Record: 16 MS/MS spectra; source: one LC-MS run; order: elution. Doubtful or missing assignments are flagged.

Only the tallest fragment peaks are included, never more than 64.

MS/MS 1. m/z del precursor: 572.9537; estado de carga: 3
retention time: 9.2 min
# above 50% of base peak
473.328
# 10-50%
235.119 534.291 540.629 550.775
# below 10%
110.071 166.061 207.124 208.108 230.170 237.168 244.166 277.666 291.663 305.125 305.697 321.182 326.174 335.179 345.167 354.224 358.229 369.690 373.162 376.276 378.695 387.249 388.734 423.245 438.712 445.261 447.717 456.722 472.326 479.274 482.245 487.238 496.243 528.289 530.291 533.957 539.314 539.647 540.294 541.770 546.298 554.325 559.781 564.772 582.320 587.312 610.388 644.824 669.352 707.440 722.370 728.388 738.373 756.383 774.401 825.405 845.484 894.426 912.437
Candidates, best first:
1. [TMT6plex]-QSHSSSS[Phospho]PHPK[TMT6plex], probability 95%
Fragment annotation: 376.28 [y1], 473.33 [y2], 237.17 [y2²⁺], 610.39 [y3], 305.70 [y3²⁺], 707.44 [y4], 354.22 [y4²⁺], 358.23 [b1], 445.26 [b2], 582.32 [b3], 291.66 [b3²⁺], 669.35 [b4], 335.18 [b4²⁺], 756.38 [b5], 378.70 [b5²⁺], 388.73 [y5-H3PO4²⁺], 326.17 [b4-H2O²⁺], 738.37 [b5-H2O], 369.69 [b5-H2O²⁺], 825.41 [b6-H2O], 912.44 [b7-H3PO4], 456.72 [b7-H3PO4²⁺], 554.33 [a3], 728.39 [a5], 540.29 [p-H3PO4³⁺], 207.12 [int PH-CO], 235.12 [int PH], 110.07 [Imm-H], 230.17 [whole tag], 540.63 [p-H3PO4³⁺+i]

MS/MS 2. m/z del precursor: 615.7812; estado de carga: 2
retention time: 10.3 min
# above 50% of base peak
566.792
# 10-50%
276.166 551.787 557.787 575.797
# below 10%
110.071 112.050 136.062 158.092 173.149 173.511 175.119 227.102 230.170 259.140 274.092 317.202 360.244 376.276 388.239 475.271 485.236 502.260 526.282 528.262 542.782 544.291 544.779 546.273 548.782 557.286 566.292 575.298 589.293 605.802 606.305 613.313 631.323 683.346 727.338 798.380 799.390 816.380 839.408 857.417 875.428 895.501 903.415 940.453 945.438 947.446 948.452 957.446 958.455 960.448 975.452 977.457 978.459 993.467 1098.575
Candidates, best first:
1. [TMT6plex]-SASS[Phospho]SPETR, probability 95%
Fragment annotation: 175.12 [y1], 276.17 [y2], 502.26 [y4], 589.29 [y5], 317.20 [b1], 388.24 [b2], 475.27 [b3], 158.09 [y1-NH3], 259.14 [y2-NH3], 485.24 [y4-NH3], 816.38 [y8-H3PO4], 544.29 [b4-H3PO4], 631.32 [b5-H3PO4], 857.42 [b7-H3PO4], 360.24 [a2], 566.79 [p-H3PO4²⁺], 227.10 [int PE], 230.17 [whole tag]

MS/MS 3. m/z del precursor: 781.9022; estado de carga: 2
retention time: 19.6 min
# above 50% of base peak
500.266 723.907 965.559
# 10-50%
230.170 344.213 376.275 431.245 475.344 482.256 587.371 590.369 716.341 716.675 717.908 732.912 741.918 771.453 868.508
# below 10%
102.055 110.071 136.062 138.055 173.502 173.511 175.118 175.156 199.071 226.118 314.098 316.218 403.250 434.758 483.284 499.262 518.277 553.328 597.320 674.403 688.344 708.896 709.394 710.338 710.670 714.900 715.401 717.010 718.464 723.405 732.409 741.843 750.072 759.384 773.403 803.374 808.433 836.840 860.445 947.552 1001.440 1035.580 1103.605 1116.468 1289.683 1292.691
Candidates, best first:
1. [TMT6plex]-NSS[Phospho]PPPSPNK[TMT6plex], probability 99%
Fragment annotation: 376.28 [y1], 587.37 [y3], 674.40 [y4], 771.45 [y5], 868.51 [y6], 434.76 [y6²⁺], 965.56 [y7], 483.28 [y7²⁺], 344.21 [b1], 431.25 [b2], 947.55 [y7-H2O], 500.27 [b3-H3PO4], 597.32 [b4-H3PO4], 316.22 [a1], 403.25 [a2], 732.91 [p-H3PO4²⁺], 230.17 [whole tag]

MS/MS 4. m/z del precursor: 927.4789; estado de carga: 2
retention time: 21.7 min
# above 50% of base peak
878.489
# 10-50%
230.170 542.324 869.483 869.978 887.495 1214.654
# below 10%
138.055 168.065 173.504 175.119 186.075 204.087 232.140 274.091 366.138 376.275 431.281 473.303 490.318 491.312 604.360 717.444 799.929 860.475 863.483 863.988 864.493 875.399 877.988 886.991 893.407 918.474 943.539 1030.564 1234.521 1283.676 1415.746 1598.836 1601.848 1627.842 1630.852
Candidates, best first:
1. [TMT6plex]-SRS[Phospho]PSSPELNNK[TMT6plex], probability 98%
Fragment annotation: 376.28 [y1], 490.32 [y2], 604.36 [y3], 717.44 [y4], 943.54 [y6], 1030.56 [y7], 1214.65 [y9], 473.30 [b2], 1283.68 [y10-H3PO4], 542.32 [b3-H3PO4], 893.41 [b6-H2O], 878.49 [p-H3PO4²⁺], 918.47 [p-H2O²⁺], 230.17 [whole tag]

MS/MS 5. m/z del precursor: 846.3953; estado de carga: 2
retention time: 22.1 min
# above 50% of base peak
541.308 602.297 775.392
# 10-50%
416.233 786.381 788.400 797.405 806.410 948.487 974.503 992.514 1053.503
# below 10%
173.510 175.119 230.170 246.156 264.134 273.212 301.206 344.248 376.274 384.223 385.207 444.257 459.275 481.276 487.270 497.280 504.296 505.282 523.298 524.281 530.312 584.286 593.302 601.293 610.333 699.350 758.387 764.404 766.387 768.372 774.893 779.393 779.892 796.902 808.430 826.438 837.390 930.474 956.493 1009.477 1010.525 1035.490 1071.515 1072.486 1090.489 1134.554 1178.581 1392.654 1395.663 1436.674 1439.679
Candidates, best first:
1. [TMT6plex]-ADADPSPTS[Phospho]PPTAR, probability 95%
Fragment annotation: 175.12 [y1], 246.16 [y2], 444.26 [y4], 541.31 [y5], 1090.49 [y10], 301.21 [b1], 416.23 [b2], 487.27 [b3], 602.30 [b4], 699.35 [b5], 786.38 [b6], 523.30 [y5-H2O], 524.28 [y5-NH3], 610.33 [y6-H3PO4], 808.43 [y8-H3PO4], 992.51 [y10-H3PO4], 1072.49 [y10-H2O], 1178.58 [y12-H3PO4], 584.29 [b4-H2O], 768.37 [b6-H2O], 1053.50 [b9-H3PO4], 273.21 [a1], 459.28 [a3], 758.39 [a6], 797.41 [p-H3PO4²⁺], 837.39 [p-H2O²⁺], 230.17 [whole tag]

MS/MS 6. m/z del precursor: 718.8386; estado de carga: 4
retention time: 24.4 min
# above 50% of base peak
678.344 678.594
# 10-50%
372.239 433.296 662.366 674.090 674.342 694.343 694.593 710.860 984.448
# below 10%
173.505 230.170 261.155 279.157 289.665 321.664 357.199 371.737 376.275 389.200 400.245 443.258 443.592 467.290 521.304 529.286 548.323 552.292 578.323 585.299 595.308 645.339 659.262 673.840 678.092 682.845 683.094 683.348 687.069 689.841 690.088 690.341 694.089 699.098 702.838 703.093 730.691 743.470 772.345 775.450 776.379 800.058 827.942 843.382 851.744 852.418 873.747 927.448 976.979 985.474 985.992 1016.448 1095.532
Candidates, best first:
1. [TMT6plex]-M[Oxidation]AHGYGEES[Phospho]EEERGLEPGK[TMT6plex]GR, probability 85%
Fragment annotation: 743.47 [y5], 372.24 [y5²⁺], 400.25 [y9³⁺], 443.26 [y10³⁺], 529.29 [y12³⁺], 585.30 [b3], 321.66 [b4²⁺], 827.94 [y13-H3PO4²⁺], 1095.53 [y18-H3PO4²⁺], 521.30 [b3-CH4SO], 578.32 [b4-CH4SO], 927.45 [b7-CH4SO], 1016.45 [b16-H3PO4²⁺], 694.34 [p-H3PO4⁴⁺], 702.84 [p-CH4SO⁴⁺], 230.17 [whole tag], 443.59 [y10³⁺+i], 694.59 [p-H3PO4⁴⁺+i], 703.09 [p-CH4SO⁴⁺+i]

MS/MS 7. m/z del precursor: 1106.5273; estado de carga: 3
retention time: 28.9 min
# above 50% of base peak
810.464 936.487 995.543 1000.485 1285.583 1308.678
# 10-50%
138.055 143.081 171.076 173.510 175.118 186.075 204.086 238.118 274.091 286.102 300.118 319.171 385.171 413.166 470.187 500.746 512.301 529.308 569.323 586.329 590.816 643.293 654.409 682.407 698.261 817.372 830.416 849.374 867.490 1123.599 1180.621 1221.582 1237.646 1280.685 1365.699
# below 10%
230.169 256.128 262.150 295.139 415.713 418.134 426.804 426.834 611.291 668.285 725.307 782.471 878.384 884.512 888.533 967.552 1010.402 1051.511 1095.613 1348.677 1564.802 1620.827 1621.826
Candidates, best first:
1. [TMT6plex]-GPQGLQGQQGGAGPT[Phospho]GPPGEPGDPGPMGPIGSR, probability 99%
Fragment annotation: 175.12 [y1], 262.15 [y2], 319.17 [y3], 529.31 [y5], 586.33 [y6], 512.30 [b3], 569.32 [b4], 682.41 [b5], 810.46 [b6], 867.49 [b7], 995.54 [b8], 1123.60 [b9], 1180.62 [b10], 1237.65 [b11], 1308.68 [b12], 1365.70 [b13], 1348.68 [b13-NH3], 654.41 [a5], 782.47 [a6], 967.55 [a8], 1095.61 [a9], 1280.69 [a12], 230.17 [whole tag]

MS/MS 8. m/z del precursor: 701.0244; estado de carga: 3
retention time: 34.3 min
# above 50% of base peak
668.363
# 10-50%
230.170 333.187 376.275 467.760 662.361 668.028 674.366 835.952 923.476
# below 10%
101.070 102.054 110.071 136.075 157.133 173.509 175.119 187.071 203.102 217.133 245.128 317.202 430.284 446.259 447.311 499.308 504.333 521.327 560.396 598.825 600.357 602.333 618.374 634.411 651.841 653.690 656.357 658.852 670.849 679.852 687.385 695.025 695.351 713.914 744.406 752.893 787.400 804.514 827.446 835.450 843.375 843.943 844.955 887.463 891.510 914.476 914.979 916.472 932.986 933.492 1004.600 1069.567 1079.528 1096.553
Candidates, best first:
1. [TMT6plex]-SIS[Phospho]TSGPLDK[TMT6plex]EDTGR, probability 90%
2. [TMT6plex]-SISTS[Phospho]GPLDK[TMT6plex]EDTGR, probability 10%
Positional isomers that this scan does not fully resolve.
Fragment annotation (best match): 175.12 [y1], 333.19 [y3], 467.76 [y6²⁺], 658.85 [y10²⁺], 752.89 [y12²⁺], 317.20 [b1], 430.28 [b2], 787.40 [y13-H3PO4²⁺], 843.94 [y14-H3PO4²⁺], 499.31 [b3-H3PO4], 600.36 [b4-H3PO4], 687.39 [b5-H3PO4], 744.41 [b6-H3PO4], 1069.57 [b9-H3PO4], 713.91 [b10-H3PO4²⁺], 835.95 [b12-H3PO4²⁺], 914.98 [b14-H3PO4²⁺], 668.36 [p-H3PO4³⁺], 695.03 [p-H2O³⁺], 695.35 [p-NH3³⁺], 602.33 [int DK[TMT6plex]E], 102.05 [Imm-E], 230.17 [whole tag]

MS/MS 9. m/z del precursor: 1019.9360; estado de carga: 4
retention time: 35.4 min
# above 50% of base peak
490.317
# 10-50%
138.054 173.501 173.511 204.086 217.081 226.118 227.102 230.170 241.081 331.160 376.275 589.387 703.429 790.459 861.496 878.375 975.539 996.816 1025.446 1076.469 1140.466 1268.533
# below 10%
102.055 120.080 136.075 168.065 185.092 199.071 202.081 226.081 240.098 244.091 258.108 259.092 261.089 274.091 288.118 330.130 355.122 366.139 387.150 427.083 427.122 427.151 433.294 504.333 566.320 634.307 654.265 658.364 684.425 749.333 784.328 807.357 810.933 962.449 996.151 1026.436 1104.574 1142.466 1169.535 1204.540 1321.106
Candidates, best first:
1. [TMT6plex]-M[Oxidation]QEDEFDQGNQEQEDNSNAEMEEENASNVNK[TMT6plex], probability 90%
Fragment annotation: 376.28 [y1], 490.32 [y2], 589.39 [y3], 703.43 [y4], 790.46 [y5], 861.50 [y6], 975.54 [y7], 1104.57 [y8], 634.31 [b3], 749.33 [b4], 878.38 [b5], 1025.45 [b6], 1140.47 [b7], 1268.53 [b8], 1076.47 [b7-CH4SO], 202.08 [int NS], 240.10 [int QE-H2O], 241.08 [int EE-H2O], 244.09 [int DQ], 258.11 [int QE], 259.09 [int EE], 261.09 [int EM], 387.15 [int EQE], 102.06 [Imm-E], 120.08 [Imm-F], 230.17 [whole tag]

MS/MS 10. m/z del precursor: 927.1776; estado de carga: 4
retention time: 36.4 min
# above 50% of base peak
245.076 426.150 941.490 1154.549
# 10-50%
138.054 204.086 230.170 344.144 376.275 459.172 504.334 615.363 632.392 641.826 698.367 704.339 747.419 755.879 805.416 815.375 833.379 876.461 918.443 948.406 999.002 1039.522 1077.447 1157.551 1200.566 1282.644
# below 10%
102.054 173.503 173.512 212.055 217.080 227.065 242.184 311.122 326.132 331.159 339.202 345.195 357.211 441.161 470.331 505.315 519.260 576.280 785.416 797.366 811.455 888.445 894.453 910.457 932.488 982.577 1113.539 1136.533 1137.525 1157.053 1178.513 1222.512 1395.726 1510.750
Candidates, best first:
1. [TMT6plex]-DSSGQEDETQSSNDDPSQSVASQDAQEIIRPR, probability 90%
Fragment annotation: 982.58 [y8], 785.42 [y14²⁺], 941.49 [y17²⁺], 999.00 [y18²⁺], 1113.54 [y20²⁺], 1157.05 [y21²⁺], 1200.57 [y22²⁺], 345.20 [b1], 519.26 [b3], 576.28 [b4], 704.34 [b5], 833.38 [b6], 948.41 [b7], 1077.45 [b8], 932.49 [y17-H2O²⁺], 815.38 [b6-H2O], 102.05 [Imm-E], 230.17 [whole tag], 1157.55 [y21²⁺+i]

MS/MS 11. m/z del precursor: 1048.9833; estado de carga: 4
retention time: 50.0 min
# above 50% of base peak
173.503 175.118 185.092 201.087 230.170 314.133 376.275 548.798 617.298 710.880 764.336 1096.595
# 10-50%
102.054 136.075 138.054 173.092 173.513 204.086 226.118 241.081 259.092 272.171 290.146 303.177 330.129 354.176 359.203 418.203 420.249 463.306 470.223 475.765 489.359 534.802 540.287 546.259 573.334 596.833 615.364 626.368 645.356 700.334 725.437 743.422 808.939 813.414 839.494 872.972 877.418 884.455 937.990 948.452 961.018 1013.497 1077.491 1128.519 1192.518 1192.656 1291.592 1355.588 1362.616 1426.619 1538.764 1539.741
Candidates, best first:
1. [Acetyl]-AAEEPQQQK[TMT6plex]QEPLGSDSEGVNC[Carbamidomethyl]LAYDEAIM[Oxidation]AQQDR, probability 90%
Fragment annotation: 175.12 [y1], 290.15 [y2], 418.20 [y3], 546.26 [y4], 617.30 [y5], 764.34 [y6], 877.42 [y7], 948.45 [y8], 1077.49 [y9], 1192.52 [y10], 1355.59 [y11], 1426.62 [y12], 185.09 [b2], 314.13 [b3], 1538.76 [b11], 700.33 [y6-CH4SO], 813.41 [y7-CH4SO], 884.46 [y8-CH4SO], 1013.50 [y9-CH4SO], 1128.52 [y10-CH4SO], 1291.59 [y11-CH4SO], 1362.62 [y12-CH4SO], 330.13 [int AEE], 354.18 [int PQQ], 470.22 [int PLGSD], 615.36 [int K[TMT6plex]QE], 743.42 [int QK[TMT6plex]QE], 839.49 [int PQQQK[TMT6plex]], 102.05 [Imm-E], 136.08 [Imm-Y], 230.17 [whole tag]

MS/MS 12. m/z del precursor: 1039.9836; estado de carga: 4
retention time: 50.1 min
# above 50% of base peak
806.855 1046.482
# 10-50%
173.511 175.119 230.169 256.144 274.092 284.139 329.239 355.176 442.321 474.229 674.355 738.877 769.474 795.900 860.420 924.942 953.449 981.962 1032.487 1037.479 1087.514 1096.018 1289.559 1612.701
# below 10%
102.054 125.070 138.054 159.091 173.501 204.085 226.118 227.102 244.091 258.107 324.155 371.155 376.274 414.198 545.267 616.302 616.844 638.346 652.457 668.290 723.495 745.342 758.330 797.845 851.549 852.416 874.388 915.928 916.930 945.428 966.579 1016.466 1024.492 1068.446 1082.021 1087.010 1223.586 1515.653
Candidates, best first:
1. [TMT6plex]-VIPLAQDHEDENEEGGEVPWAPPEGSEAAEEAAPSDR, probability 99%
Fragment annotation: 175.12 [y1], 474.23 [y4], 545.27 [y5], 616.30 [y6], 745.34 [y7], 874.39 [y8], 945.43 [y9], 1016.47 [y10], 1289.56 [y13], 1515.65 [y15], 758.33 [y15²⁺], 1612.70 [y16], 806.86 [y16²⁺], 329.24 [b1], 442.32 [b2], 652.46 [b4], 723.50 [b5], 851.55 [b6], 966.58 [b7], 616.84 [b9²⁺], 674.36 [b10²⁺], 738.88 [b11²⁺], 795.90 [b12²⁺], 860.42 [b13²⁺], 924.94 [b14²⁺], 953.45 [b15²⁺], 981.96 [b16²⁺], 1046.48 [b17²⁺], 1096.02 [b18²⁺], 797.85 [y16-H2O²⁺], 915.93 [b14-H2O²⁺], 1037.48 [b17-H2O²⁺], 1087.01 [b18-H2O²⁺], 1087.51 [b18-NH3²⁺], 227.10 [int PE], 244.09 [int QD], 256.14 [int PW-CO], 284.14 [int PW], 324.16 [int PPE], 355.18 [int PWA], 371.16 [int PEGS], 102.05 [Imm-E], 159.09 [Imm-W], 230.17 [whole tag]

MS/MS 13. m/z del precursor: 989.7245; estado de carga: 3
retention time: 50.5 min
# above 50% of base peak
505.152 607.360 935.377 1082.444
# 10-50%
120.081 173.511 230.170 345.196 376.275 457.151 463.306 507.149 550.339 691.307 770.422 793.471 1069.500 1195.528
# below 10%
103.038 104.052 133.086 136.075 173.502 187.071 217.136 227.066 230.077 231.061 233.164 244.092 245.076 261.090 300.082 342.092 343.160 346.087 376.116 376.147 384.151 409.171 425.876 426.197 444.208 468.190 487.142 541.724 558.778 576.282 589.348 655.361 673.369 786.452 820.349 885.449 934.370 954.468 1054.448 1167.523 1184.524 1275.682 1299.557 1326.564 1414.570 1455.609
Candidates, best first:
1. [TMT6plex]-DSGSDEDFLMEDDDDS[Phospho]DYGSSK[TMT6plex], probability 99%
Fragment annotation: 376.28 [y1], 463.31 [y2], 550.34 [y3], 607.36 [y4], 770.42 [y5], 885.45 [y6], 345.20 [b1], 576.28 [b4], 691.31 [b5], 820.35 [b6], 935.38 [b7], 1082.44 [b8], 1195.53 [b9], 1326.56 [b10], 1455.61 [b11], 589.35 [y4-H2O], 954.47 [y7-H3PO4], 1069.50 [y8-H3PO4], 1184.52 [y9-H3PO4], 1299.56 [y10-H3PO4], 1414.57 [y11-H3PO4], 1054.45 [a8], 227.07 [int DE-H2O], 231.06 [int DD], 245.08 [int DE], 261.09 [int ME], 346.09 [int DDD], 376.12 [int MED], 104.05 [Imm-M], 120.08 [Imm-F], 136.08 [Imm-Y], 230.17 [whole tag]

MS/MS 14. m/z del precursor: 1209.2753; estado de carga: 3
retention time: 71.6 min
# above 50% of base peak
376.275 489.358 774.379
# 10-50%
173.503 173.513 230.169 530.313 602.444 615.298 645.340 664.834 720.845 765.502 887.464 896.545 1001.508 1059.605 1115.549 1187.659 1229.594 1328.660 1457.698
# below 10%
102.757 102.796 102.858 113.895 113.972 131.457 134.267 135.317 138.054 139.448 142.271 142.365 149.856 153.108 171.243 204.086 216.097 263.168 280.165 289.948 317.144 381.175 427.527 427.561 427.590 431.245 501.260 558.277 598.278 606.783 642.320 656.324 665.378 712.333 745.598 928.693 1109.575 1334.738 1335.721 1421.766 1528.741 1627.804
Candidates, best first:
1. [TMT6plex]-NSVDELNNNVEAVSQTSSSSFQYMYLLK[TMT6plex], probability 99%
Fragment annotation: 376.28 [y1], 489.36 [y2], 602.44 [y3], 765.50 [y4], 896.55 [y5], 1059.61 [y6], 1187.66 [y7], 1334.74 [y8], 1421.77 [y9], 431.25 [b2], 530.31 [b3], 645.34 [b4], 774.38 [b5], 887.46 [b6], 1001.51 [b7], 1115.55 [b8], 1229.59 [b9], 1328.66 [b10], 1457.70 [b11], 1528.74 [b12], 1627.80 [b13], 216.10 [int SQ], 317.14 [int SQT], 230.17 [whole tag]

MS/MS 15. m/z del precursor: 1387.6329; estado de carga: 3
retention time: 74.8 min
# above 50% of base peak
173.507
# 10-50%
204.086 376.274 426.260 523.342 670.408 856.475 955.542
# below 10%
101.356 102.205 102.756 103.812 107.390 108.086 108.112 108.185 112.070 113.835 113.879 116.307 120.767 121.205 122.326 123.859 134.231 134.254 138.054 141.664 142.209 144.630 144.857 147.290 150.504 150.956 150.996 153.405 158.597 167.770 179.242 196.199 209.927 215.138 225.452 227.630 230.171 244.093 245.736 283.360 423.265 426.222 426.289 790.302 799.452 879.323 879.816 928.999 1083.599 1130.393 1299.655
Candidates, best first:
1. [TMT6plex]-TDADS[Phospho]ESDNSDNNTIFVQGLGEGVSTDQVGEFFK[TMT6plex], probability 35%
2. [TMT6plex]-TDADSES[Phospho]DNSDNNTIFVQGLGEGVSTDQVGEFFK[TMT6plex], probability 35%
3. [TMT6plex]-TDADSESDNSDNNTIFVQGLGEGVS[Phospho]TDQVGEFFK[TMT6plex], probability 10%
Positional isomers that this scan does not fully resolve.
Fragment annotation (best match): 376.27 [y1], 523.34 [y2], 670.41 [y3], 799.45 [y4], 856.48 [y5], 955.54 [y6], 1083.60 [y7], 244.09 [int GEG], 230.17 [whole tag]

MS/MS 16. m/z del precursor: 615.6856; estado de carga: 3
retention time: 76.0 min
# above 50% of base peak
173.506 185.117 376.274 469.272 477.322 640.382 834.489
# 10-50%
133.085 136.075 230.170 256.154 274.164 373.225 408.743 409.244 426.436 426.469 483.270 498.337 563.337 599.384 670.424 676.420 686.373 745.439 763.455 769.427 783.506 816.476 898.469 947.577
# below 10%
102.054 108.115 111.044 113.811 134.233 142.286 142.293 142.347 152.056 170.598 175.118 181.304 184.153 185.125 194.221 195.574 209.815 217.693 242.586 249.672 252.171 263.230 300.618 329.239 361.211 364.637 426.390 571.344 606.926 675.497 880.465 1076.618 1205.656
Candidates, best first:
1. [TMT6plex]-VSFLSALEEYTK[TMT6plex], probability 99%
Fragment annotation: 376.27 [y1], 477.32 [y2], 640.38 [y3], 769.43 [y4], 898.47 [y5], 329.24 [b1], 563.34 [b3], 676.42 [b4], 763.46 [b5], 834.49 [b6], 947.58 [b7], 1076.62 [b8], 1205.66 [b9], 880.47 [y5-H2O], 745.44 [b5-H2O], 816.48 [b6-H2O], 102.05 [Imm-E], 136.08 [Imm-Y], 230.17 [whole tag]

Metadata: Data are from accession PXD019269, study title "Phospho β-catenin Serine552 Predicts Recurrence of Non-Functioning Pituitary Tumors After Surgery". Species sampled: Homo sapiens. Phosphoproteomic comparison of non-functioning pituitary neuroendocrine tumours grouped as non-invasive/non-recurrent, invasive and recurrent, aiming to find phosphorylation markers of recurrence after surgery. Tumour lysates were pooled per subgroup, TMT 4-plex labelled, combined, fractionated into 12 fractions and each fraction run in duplicate. SDS lysis of frozen tumour tissue, pooling per subgroup, trypsin digestion, TMT 4-plex labelling, basic pH RP fractionation into 12 fractions, TiO2 phosphopeptide enrichment; nanoLC-MS/MS on Orbitrap Fusion/Velos, HCD, data-dependent. Conditions of this sample: material: pituitary tumour tissue; clinical group: non-functioning pituitary tumour; extract: TiO2 phosphopeptide enrichment; tmt channels: non-invasive/non-recurrent (126), invasive (127, 129), recurrent (130); fraction: bRPLC fraction 12. Proteins were digested with trypsin. MS/MS fragmentation: HCD.